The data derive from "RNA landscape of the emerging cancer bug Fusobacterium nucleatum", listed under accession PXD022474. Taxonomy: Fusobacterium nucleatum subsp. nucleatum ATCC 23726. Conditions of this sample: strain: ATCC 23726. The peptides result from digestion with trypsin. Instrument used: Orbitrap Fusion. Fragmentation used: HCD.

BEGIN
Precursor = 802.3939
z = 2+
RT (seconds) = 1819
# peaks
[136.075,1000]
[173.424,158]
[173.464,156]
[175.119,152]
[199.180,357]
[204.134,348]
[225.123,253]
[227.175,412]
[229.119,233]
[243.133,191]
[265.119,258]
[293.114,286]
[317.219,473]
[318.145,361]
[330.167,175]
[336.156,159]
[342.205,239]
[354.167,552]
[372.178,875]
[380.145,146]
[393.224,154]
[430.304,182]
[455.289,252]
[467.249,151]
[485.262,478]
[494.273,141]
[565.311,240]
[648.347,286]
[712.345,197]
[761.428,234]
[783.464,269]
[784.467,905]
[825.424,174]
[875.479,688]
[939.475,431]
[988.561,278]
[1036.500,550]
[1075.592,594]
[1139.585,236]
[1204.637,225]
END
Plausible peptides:
- ATYESINLM(ox)ATFAR, very high
Theoretical neutral mass: 1602.7712 Da; Precursor error: +1.3 ppm; Matched intensity: 44%; Bond coverage: 9 of 13; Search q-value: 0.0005; Protein: Riboflavin biosynthesis protein RibBA (ribA, D5RAX5); Position in protein: 39-52; Protein's organism: Fusobacterium nucleatum; Observed mass: 1602.773 Da
Peak assignments: {"136.075": "imm(Y)", "175.119": "y1+", "318.145": "b3-H2O+", "330.167": "int. ESI", "336.156": "b3+", "380.145": "int. YES", "393.224": "y3+", "494.273": "y4+", "565.311": "y5+", "648.347": "y6-CH4SO+", "712.345": "y6+", "761.428": "y7-CH4SO+", "825.424": "y7+", "875.479": "y8-CH4SO+", "939.475": "y8+", "988.561": "y9-CH4SO+", "1075.592": "y10-CH4SO+", "1139.585": "y10+", "1204.637": "y11-CH4SO+"}